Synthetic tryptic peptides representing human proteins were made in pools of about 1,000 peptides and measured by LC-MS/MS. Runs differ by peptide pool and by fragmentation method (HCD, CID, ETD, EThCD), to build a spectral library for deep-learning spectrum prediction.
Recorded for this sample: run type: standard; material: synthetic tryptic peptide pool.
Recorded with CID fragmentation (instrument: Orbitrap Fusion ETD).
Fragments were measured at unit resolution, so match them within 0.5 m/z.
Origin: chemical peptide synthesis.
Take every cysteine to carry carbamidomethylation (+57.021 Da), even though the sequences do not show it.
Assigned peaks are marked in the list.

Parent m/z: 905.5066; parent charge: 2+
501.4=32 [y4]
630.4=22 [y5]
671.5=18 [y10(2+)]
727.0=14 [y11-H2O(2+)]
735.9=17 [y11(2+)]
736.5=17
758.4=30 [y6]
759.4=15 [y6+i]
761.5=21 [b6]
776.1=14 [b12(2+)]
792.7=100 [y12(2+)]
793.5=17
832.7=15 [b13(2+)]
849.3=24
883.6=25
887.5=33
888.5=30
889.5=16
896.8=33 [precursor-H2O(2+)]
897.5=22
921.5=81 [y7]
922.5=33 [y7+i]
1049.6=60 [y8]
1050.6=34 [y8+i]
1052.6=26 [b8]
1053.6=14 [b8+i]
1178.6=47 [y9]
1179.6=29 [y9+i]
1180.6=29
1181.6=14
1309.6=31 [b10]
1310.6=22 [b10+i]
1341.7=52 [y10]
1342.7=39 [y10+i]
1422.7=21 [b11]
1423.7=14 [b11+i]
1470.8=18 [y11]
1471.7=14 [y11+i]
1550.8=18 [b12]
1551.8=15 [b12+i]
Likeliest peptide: LLLEYEKYQELQLK (0.99)
Modified residues: none
Calculated mass: 1808.9924 Da
Error: +3.4 ppm
Matched intensity: 80%
Backbone bonds with an ion: 12 of 13
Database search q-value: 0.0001
Precursor neutral mass: 1808.999 Da